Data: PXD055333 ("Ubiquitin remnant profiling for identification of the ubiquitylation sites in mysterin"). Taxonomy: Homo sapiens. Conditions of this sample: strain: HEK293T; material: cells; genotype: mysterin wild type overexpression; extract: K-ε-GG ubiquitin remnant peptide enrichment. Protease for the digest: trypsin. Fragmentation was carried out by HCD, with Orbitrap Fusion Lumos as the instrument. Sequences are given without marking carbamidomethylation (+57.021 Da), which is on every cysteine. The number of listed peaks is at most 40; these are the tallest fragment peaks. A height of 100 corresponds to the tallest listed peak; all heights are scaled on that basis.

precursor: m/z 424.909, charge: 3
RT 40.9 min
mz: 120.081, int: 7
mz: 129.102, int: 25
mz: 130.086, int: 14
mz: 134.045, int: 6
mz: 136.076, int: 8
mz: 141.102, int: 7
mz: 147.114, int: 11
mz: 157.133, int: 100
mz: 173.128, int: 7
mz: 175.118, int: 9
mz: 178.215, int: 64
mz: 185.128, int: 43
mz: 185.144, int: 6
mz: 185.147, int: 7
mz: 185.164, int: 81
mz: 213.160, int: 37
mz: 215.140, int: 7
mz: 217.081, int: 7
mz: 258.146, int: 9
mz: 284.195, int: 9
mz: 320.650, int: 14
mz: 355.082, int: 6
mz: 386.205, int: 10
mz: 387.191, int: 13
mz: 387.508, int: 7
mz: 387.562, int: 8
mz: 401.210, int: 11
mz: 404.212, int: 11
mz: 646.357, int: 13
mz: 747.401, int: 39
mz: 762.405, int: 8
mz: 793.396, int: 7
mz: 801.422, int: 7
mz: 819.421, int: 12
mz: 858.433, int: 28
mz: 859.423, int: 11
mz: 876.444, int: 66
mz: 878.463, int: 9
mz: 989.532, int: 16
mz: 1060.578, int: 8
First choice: VLAIETK(+114.04)QEK, secure
PTMs: a diglycine remnant of ubiquitin on K7
Formula: C55H97N15O19
Explained intensity: 71%
Cleavages seen: 7 of 9
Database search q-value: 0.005
Species: Homo sapiens
Neutral mass: 1271.705 Da
Residues whose order the peaks leave open: V1-L2, Q8-E9
Annotation:
157.133	LA-CO internal
185.164	a2
876.444	y6
185.128	LA internal
747.401	y5
213.160	b2
858.433	y6-H2O
129.102	y1-H2O
989.532	y7
130.086	y1-NH3
646.357	y4
387.191	y3-NH3
859.423	y6-NH3
404.212	y3
147.114	y1
386.205	y3-H2O
284.195	b3
258.146	y2-H2O
1060.578	y8